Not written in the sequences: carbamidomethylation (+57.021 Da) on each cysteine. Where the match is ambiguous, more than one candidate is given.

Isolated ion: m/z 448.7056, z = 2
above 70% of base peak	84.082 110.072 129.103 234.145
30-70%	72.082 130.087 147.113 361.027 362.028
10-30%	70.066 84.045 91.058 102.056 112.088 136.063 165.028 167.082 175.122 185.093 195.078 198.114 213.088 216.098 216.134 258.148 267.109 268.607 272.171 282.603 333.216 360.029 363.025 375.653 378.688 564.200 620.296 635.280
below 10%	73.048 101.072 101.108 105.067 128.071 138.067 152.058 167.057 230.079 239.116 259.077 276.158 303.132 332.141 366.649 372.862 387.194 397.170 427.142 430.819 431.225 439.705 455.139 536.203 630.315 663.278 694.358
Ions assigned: [(147.113, "y1 +K"), (234.145, "y2 +S"), (333.216, "y3 +V"), (630.315, "y5 +CH"), (267.109, "b2 +HE"), (427.142, "b3 +C"), (564.200, "b4 +H"), (282.603, "b4 2+"), (663.278, "b5 +V"), (332.141, "b5 2+"), (375.653, "b6 2+ +S"), (129.103, "y1-H2O"), (130.087, "y1-NH3"), (216.134, "y2-H2O"), (366.649, "b6-H2O 2+"), (239.116, "a2"), (536.203, "a4"), (439.705, "prec-H2O 2+"), (397.170, "internal-CHV"), (72.082, "imm. V"), (84.045, "imm. E-H2O"), (84.082, "imm. K-NH3"), (101.108, "imm. K"), (102.056, "imm. E"), (110.072, "imm. H")]
Candidate peptides:
- HECHVSK	0.98
Chemical formula: C36H57N13O12S; Monoisotopic mass: 895.3970 Da; Share of listed intensity explained: 56%; Source protein: Protein TASOR (TASOR, Q9UK61); Position in protein: 275-281; Taxon: Homo sapiens; Measured neutral mass: 895.397 Da; Order not shown by the fragments: H1-E2

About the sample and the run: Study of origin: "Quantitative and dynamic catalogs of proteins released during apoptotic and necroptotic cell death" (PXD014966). The origin of the sample is Homo sapiens. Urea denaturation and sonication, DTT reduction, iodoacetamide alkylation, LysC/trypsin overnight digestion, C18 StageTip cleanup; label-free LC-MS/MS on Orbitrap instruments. Experimental condition: time: 7 h; method: label-free. Digested with trypsin. The data were collected using HCD fragmentation.